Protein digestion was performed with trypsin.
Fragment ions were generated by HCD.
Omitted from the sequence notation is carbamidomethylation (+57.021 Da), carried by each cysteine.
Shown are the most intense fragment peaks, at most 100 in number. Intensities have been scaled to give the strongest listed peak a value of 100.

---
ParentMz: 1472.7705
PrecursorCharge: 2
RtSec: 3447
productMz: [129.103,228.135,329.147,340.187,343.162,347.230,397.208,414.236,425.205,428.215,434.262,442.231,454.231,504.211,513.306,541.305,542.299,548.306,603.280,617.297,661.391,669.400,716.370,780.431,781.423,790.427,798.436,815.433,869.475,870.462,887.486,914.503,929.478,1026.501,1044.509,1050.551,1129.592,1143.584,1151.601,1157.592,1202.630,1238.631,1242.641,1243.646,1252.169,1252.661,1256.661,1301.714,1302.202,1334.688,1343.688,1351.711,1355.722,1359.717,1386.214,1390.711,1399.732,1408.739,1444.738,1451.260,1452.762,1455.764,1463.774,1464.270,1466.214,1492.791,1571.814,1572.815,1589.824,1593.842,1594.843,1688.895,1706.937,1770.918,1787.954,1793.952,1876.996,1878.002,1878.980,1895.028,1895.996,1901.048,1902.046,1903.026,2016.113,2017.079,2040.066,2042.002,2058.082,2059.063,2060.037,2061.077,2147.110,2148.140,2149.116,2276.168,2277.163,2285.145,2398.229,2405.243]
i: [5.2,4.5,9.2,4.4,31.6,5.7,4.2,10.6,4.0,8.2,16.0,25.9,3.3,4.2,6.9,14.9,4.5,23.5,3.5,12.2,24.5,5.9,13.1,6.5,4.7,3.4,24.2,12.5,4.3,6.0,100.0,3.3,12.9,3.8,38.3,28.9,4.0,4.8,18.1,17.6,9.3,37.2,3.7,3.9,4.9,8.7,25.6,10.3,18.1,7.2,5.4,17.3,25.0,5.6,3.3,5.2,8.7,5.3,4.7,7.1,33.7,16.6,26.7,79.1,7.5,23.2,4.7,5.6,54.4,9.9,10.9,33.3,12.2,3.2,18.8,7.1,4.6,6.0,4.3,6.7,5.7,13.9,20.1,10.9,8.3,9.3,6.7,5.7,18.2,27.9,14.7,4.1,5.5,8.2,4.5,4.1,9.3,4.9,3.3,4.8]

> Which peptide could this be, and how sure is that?
- LNDVVKEMDIVVHTLSTYPELNSSIK | 0.99

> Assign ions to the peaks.
y8	887.486
p-NH3 2+	1464.270
y14	1589.824
b9	1044.509
y11	1238.631
y13	1452.762
y15	1688.895
b3	343.162
y9	1050.551
p-H2O 2+	1463.774
b4	442.231
b11	1256.661
b12	1355.722
y6	661.391
b7	798.436
y5	548.306
b13	1492.791
y17 13C	1902.046
y16	1787.954
b18	2058.082
y10	1151.601
b10	1157.592
y12	1351.711
y4	434.262
b5	541.305
y17	1901.048
b8	929.478
b15	1706.937
b14 13C	1594.843
a4	414.236
b14	1593.842
y20 13C	2277.163
y21 2+	1202.630
int NDV	329.147
b25 2+	1399.732
y22 2+ 13C	1252.661
int NDVV	428.215
y12-NH3	1334.688
b16	1793.952
a5	513.306
b18-H2O	2040.066
b7-H2O	780.431
y8-NH3	870.462
b17-H2O 13C	1878.002
b6	669.400
y3	347.230
y14-H2O 13C	1572.815
y19	2147.110
y1-H2O	129.103
b25-H2O 2+	1390.711
y22 2+	1252.169
y14-H2O	1571.814
b17-H2O	1876.996
b2	228.135
int PEL	340.187
y8-H2O	869.475
int KEMD	504.211
y20	2276.168
b4-NH3	425.205
a10	1129.592
y22-NH3 2+	1243.646
b9-H2O	1026.501
y7	790.427
int PELN	454.231
y16-NH3	1770.918

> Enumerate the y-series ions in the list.
y3, y4, y5, y6, y7, y8, y9, y10, y11, y12, y13, y14, y15, y16, y17, y19, y20, y21 and y22.